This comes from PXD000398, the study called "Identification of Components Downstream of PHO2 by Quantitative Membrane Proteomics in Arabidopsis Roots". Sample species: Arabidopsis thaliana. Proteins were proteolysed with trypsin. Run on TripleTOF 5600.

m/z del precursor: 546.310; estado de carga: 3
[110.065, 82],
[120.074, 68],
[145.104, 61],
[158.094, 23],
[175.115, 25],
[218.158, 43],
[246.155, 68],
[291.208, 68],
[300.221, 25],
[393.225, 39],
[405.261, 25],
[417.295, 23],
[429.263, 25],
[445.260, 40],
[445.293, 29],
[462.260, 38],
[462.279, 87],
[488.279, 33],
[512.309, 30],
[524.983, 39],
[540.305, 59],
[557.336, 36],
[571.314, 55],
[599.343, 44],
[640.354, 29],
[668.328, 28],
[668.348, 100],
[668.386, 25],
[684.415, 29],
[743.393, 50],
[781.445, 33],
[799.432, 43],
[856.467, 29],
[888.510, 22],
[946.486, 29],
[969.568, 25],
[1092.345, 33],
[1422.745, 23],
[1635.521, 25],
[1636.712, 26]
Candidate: [iTRAQ4plex]-TFFQILGSHGNK[iTRAQ4plex] (secure)
Chemical formula: C70[13C]6H117N19[15N]2O19 | Share of listed intensity explained: 43% | Bond coverage: 9 of 11 | Order not fixed by the main ion series: G7-S8, N11-K12
Annotation:
218.158,a1
246.155,b1
393.225,b2
405.261,y2
445.260,y3-NH3
462.279,y3
512.309,a3
540.305,b3
599.343,y4
640.354,a4
668.348,b4
743.393,y6
781.445,b5
856.467,y7
969.568,y8